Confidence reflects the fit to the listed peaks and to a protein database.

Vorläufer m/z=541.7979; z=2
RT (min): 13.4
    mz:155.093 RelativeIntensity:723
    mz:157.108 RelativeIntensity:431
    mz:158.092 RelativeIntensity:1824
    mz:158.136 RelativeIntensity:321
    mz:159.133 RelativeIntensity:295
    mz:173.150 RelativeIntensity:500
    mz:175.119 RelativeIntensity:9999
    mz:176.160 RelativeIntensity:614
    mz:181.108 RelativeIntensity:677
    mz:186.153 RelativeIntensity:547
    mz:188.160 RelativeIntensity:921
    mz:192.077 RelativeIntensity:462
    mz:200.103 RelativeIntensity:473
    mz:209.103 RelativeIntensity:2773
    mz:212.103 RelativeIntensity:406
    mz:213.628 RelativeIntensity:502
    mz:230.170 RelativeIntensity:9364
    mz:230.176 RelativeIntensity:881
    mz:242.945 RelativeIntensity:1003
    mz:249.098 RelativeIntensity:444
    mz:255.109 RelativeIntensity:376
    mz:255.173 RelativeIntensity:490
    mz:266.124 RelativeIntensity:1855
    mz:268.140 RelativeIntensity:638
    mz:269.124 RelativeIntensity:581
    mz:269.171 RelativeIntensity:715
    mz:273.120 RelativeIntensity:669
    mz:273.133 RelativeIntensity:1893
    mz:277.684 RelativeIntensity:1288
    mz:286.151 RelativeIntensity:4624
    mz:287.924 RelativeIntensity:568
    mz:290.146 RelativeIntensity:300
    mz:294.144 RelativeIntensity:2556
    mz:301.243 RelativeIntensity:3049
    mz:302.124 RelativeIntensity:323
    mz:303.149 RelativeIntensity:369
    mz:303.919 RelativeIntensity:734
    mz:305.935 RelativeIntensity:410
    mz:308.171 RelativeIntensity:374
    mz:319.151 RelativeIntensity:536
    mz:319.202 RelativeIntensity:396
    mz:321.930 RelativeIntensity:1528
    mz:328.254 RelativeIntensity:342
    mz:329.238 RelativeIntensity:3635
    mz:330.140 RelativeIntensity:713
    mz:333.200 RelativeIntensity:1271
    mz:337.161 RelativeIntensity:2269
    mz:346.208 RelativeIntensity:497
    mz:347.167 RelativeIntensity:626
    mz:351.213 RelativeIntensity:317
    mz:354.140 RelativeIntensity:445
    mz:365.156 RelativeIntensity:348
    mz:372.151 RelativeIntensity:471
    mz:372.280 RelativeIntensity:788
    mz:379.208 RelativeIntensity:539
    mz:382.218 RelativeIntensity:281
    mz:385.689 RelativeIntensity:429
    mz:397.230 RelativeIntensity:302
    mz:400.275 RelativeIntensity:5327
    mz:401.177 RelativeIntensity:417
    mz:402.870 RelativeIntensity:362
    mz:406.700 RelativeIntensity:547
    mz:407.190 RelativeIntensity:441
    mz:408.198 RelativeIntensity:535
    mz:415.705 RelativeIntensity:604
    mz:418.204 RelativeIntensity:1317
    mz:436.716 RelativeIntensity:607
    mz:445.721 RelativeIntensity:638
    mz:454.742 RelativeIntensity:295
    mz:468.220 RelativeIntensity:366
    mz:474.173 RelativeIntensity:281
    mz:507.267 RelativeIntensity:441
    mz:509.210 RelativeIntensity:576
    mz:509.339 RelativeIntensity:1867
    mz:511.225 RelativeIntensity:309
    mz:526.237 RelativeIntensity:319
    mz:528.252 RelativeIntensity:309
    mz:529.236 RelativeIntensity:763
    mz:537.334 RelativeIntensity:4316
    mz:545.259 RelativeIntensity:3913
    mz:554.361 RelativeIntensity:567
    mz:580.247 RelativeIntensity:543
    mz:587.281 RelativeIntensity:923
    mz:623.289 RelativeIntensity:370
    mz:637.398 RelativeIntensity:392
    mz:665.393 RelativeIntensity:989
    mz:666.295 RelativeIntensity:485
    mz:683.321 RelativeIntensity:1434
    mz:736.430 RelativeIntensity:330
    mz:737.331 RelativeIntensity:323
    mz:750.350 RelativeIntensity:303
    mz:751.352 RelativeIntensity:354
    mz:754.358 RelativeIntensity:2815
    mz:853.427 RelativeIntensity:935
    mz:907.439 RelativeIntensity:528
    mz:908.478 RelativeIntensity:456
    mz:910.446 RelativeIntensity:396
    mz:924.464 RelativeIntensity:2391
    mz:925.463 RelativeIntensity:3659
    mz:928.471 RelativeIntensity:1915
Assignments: 175.119 y1+, 290.146 y2+, 347.167 y3+, 418.204 y4+, 683.321 y6+, 754.358 y7+, 329.238 b1+, 400.275 b2+, 537.334 b3+, 665.393 b4+, 333.200 b4++, 736.430 b5+, 397.230 b6++, 908.478 b7+, 454.742 b7++, 157.108 y1-H2O+, 158.092 y1-NH3+, 273.120 y2-NH3+, 330.140 y3-NH3+, 401.177 y4-NH3+, 528.252 y5-H2O+, 529.236 y5-NH3+, 666.295 y6-NH3+, 737.331 y7-NH3+, 301.243 a1+, 372.280 a2+, 509.339 a3+, 637.398 a4+, 337.161 internal AHQ, 372.151 internal QAGD, 408.198 internal AHQA, 230.170 whole tag
Match: (+229.16)-VAHQAGDR 0.99
Modified residues: a TMT 6/10/11-plex tag on the N-terminus; Formula: C42[13C]4H76N15[15N]O14; Precursor mass error: -1.8 ppm; Matched intensity: 50%; Backbone bonds with an ion: 7 of 7; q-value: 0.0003; Source protein: Major vault protein (Mvp, Q9EQK5); Location: 349-356; Observed mass: 1081.581 Da; Order not shown by the fragments: none

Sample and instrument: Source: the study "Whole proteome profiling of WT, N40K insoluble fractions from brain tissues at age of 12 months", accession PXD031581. The sample analysed here came from Mus musculus. Hippocampus extracted with RIPA; insoluble pellet in 8 M urea/2% SDS, in-gel digestion, TMT labeling, basic pH RP-HPLC into 80 fractions, 2.5 h C18 nanoLC gradient, Q Exactive HF data-dependent MS/MS. Experimental condition: run type: fraction series; material: hippocampus; time: 12 months of age; extract: RIPA-insoluble fraction (8 M urea, 2% SDS); tmt mix: wild type and N40K transgenic; fraction: 29. Proteins were cut into peptides with trypsin. For these measurements the instrument was Q Exactive HF and fragmentation was done by HCD.